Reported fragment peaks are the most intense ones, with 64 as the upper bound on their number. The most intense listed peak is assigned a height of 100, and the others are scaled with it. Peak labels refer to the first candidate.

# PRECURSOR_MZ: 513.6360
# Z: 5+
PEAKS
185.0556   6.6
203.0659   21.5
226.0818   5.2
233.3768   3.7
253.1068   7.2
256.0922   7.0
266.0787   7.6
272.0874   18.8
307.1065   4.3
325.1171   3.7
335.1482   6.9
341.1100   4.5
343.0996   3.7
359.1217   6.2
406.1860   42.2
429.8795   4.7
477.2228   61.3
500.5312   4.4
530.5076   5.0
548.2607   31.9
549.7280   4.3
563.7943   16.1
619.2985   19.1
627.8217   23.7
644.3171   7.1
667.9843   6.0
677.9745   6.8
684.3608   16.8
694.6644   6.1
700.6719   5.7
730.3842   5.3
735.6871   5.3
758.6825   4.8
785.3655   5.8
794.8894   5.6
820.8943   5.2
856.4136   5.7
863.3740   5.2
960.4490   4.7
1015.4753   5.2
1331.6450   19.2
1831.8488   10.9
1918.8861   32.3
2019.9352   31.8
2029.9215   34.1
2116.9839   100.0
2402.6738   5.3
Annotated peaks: 335.1482 -> y2; 406.1860 -> y3; 477.2228 -> y4; 548.2607 -> y5; 619.2985 -> y6; 863.3740 -> y8; 1331.6450 -> y12; 794.8894 -> y14^2; 1831.8488 -> y16; 1918.8861 -> y17; 2019.9352 -> y18; 2116.9839 -> y19; 256.0922 -> b3-H2O; 785.3655 -> b15-NH3^2; 185.0556 -> int. SD-H2O; 203.0659 -> int. SD
Potential peptides:
1. ASDSSPTSNEEKPKKDEDAAAAC[Carbamidomethyl]R [very strong, 99%]
Modifications: carbamidomethylation on C23
Share of listed intensity explained: 62%
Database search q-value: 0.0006
Protein: Ribonucleoside-diphosphate reductase (NEMVEDRAFT_v1g158066, A7RFW8)
Species: Nematostella vectensis

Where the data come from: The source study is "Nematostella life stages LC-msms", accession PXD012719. Sampled organism(s): Nematostella vectensis. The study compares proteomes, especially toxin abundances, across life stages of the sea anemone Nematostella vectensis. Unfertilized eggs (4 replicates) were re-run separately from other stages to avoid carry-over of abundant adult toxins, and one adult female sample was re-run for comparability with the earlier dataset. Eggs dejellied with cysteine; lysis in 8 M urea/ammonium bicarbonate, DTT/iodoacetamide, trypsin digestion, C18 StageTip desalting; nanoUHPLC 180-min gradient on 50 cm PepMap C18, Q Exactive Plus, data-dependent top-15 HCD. For digestion, trypsin was used. Multiply charged fragments may be listed at their singly charged m/z, since the data were charge-deconvoluted.